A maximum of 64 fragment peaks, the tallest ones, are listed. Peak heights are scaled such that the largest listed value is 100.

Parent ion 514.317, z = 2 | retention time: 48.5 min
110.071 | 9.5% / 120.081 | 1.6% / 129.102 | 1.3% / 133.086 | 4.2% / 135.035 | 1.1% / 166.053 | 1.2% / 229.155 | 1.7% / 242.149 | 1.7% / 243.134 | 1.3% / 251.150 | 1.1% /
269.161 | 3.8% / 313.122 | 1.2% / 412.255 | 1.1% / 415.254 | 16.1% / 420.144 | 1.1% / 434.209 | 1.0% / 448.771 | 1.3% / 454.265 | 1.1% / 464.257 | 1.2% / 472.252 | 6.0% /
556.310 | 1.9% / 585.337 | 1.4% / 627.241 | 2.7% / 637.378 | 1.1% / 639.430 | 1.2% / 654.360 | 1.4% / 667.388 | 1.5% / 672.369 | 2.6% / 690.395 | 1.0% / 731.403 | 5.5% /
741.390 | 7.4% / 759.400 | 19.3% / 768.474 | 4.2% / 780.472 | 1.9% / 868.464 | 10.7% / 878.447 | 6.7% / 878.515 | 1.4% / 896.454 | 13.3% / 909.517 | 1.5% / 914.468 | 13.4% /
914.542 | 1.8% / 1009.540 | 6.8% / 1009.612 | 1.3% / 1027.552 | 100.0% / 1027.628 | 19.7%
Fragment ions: 639.43 is b_6+; 768.47 is b_7+; 448.77 is b_8++; 242.15 is y_2-H2O+; 243.13 is y_2-NH3+; 878.52 is b_8-H2O+; 1027.63 is p+
Putative IDs: {"RAAKVLEQL": "90%"}
Chemical formula: C45H82N14O13
Calculated monoisotopic mass: 1026.6186 Da
Share of listed intensity explained: 11%
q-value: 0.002
Protein match: Large ribosomal subunit protein uL5 (RPL11, P62913)
Residues: 35-43
Taxon: Homo sapiens
Observed mass: 1026.619 Da

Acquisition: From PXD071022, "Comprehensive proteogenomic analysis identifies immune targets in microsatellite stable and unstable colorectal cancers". The sample was prepared from Homo sapiens. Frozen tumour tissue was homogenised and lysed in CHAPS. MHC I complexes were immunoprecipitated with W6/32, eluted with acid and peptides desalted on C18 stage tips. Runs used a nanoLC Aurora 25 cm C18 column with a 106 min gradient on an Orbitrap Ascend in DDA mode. Sample details: material: primary tumor tissue (colon); clinical group: mucinous adenocarcinoma; extract: HLA class I peptides (W6/32 immunoprecipitation). Protease treatment was omitted before the peptides were measured. Measurements were performed with Orbitrap Ascend as the instrument.